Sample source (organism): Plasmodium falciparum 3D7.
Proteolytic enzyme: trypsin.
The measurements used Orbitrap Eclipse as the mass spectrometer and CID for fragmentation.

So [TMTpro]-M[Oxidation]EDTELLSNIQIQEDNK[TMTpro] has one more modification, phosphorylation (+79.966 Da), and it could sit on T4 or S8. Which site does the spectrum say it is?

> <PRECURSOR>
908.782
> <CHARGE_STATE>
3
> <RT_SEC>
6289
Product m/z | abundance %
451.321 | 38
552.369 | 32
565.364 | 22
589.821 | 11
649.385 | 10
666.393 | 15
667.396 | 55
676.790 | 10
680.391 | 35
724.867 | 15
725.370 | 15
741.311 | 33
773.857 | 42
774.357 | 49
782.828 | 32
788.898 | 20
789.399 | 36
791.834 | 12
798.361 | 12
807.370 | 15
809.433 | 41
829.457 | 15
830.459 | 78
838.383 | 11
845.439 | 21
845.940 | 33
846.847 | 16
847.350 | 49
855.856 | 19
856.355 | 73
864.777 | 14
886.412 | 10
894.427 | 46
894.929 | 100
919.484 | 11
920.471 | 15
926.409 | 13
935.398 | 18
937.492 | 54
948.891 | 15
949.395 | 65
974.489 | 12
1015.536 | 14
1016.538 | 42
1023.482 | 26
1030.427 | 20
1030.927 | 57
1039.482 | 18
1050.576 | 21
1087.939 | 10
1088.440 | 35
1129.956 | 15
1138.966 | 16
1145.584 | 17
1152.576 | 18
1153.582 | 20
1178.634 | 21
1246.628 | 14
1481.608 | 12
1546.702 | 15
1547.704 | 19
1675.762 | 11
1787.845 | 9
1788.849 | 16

Localized to S8: [TMTpro]-M[Oxidation]EDTELLS[Phospho]NIQIQEDNK[TMTpro]. Compatible with b5 at 926.409 and b7 at 1152.576: S8. Not compatible: T4.

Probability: 99%
Ions assigned:
ion	m/z
y5	937.492
y4	809.433
y1	451.321
y3	680.391
y2	565.364
y7	1178.634
y6	1050.576
b7 13C	1153.582
b10 13C	1547.704
b7	1152.576
b12 13C	1788.849
b10	1546.702
y5-NH3	920.471
b5	926.409
y7^2+	589.821
y5-H2O	919.484
b12	1787.845